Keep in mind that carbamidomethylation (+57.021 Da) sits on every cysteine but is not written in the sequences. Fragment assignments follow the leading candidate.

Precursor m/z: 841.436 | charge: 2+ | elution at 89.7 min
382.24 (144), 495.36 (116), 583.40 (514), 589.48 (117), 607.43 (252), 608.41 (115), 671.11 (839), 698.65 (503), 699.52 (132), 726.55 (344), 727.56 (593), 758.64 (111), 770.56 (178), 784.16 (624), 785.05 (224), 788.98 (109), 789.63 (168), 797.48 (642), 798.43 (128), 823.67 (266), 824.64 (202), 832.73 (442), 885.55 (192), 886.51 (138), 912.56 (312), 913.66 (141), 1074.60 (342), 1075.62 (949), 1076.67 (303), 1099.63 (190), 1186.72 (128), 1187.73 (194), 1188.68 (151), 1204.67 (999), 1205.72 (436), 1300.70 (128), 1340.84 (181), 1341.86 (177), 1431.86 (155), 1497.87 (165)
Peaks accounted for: 583.40 -> y4 | 698.65 -> y5 +D | 797.48 -> y6 +V | 912.56 -> y7 +D | 1075.62 -> y8 +Y | 1204.67 -> y9 +E | 1340.84 -> y10 +K(+8) | 671.11 -> y10++ | 727.56 -> y11++ +L | 784.16 -> y12++ +L | 607.43 -> b5 | 770.56 -> b6 +Y | 885.55 -> b7 +D | 1099.63 -> b9 +VD | 1497.87 -> b12 +FK(+8)D | 1186.72 -> y9-H2O | 1187.73 -> y9-NH3 | 589.48 -> b5-H2O | 832.73 -> prec-H2O++ | 608.41 -> b5 13C | 699.52 -> y5 13C | 798.43 -> y6 13C | 886.51 -> b7 13C | 913.66 -> y7 13C | 1076.67 -> y8 13C | 1188.68 -> y9-NH3 13C | 1205.72 -> y9 13C | 1341.86 -> y10 13C
Leading candidate: DLLK(+8)EYDVDFK(+8)DR(+10) (99%)
PTMs: a heavy SILAC label on K4, a heavy SILAC label on K11 and a heavy SILAC label on R13 | Calculated mass: 1680.8569 Da | Intensity explained: 81% | Backbone bonds with an ion: 10 of 12 | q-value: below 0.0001 | Source protein: Foldase protein PrsA (prsA, A6QI23) | Taxon: Staphylococcus aureus

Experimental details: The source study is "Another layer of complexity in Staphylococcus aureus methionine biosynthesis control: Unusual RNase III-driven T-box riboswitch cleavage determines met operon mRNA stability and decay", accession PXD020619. The sample was taken from Staphylococcus aureus subsp. aureus str. Newman. Proteolysis was carried out with trypsin. Ions fragmented via CID. MS2 resolution: low (0.5 m/z tolerance).